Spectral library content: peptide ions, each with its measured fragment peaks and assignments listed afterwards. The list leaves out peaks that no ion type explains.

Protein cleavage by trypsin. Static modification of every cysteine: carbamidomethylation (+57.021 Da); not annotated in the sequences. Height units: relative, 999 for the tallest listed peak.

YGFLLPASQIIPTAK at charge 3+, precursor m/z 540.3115
120.081[412] = Imm-F
129.102[141] = y(1)-H2O
136.076[558] = Imm-Y
141.102[105] = int PA-CO
147.113[103] = y(1)
169.097[185] = int PA
216.098[122] = int SQ
218.150[105] = y(2)
221.092[125] = b(2)
238.119[96] = int PAS-H2O
256.128[66] = int PAS
261.160[86] = int FL
318.181[239] = int GFL
319.197[91] = y(3)
329.181[89] = int SQI
368.161[289] = b(3)
376.737[70] = y(7)-H2O++
384.186[106] = int PASQ
398.241[143] = y(4)-H2O
416.251[999] = y(4)
431.266[79] = int GFLL
453.249[120] = a(4)
481.246[172] = b(4)
497.273[80] = int PASQI
504.301[118] = y(10)-H2O++
513.303[151] = y(10)++
529.335[360] = y(5)
566.334[168] = a(5)
594.330[255] = b(5)
642.419[368] = y(6)
753.446[88] = y(7)-NH3
770.475[67] = y(7)
857.509[153] = y(8)
928.541[70] = y(9)
1025.604[71] = y(10)
Match probability: 99%